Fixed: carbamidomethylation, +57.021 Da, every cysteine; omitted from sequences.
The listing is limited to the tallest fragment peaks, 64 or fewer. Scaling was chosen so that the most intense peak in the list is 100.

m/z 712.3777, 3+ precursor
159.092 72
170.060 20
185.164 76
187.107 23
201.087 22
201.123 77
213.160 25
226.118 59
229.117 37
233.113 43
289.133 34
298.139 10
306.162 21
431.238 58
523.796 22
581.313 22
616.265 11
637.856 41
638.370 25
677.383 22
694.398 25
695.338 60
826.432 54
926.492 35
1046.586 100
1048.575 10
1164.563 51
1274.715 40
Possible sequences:
1) VIAALHSLSGPDLIDTVAEVD	0.90
Molecular formula: C94H155N23O33
Monoisotopic mass: 2134.1158 Da
Bond coverage: 6 of 20
Protein: lipopolysaccharide heptosyltransferase II (waaF, Q88QZ3)
Precursor neutral mass: 2134.111 Da
Annotated peaks:
159.092 72 ?
170.060 20 ?
185.164 76 a_2
187.107 23 ?
201.087 22 ?
201.123 77 ?
213.160 25 b_2
226.118 59 ?
229.117 37 ?
233.113 43 y_2
289.133 34 ?
298.139 10 ?
306.162 21 ?
431.238 58 ?
523.796 22 b_11^2
581.313 22 b_12^2
616.265 11 ?
637.856 41 b_13^2
638.370 25 ?
677.383 22 ?
694.398 25 b_14^2
695.338 60 ?
826.432 54 ?
926.492 35 ?
1046.586 100 b_11
1048.575 10 ?
1164.563 51 ?
1274.715 40 b_13

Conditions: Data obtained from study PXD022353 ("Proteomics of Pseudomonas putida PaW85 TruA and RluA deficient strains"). The sample analysed here came from Pseudomonas putida KT2440. The sample: strain: PaW85 (KT2440 isogenic); material: whole cells; genotype: rluA deletion; medium: M9 glucose + casamino acids; time: mid-log phase. Protease: trypsin. Measurements were performed with LTQ Orbitrap XL as the instrument.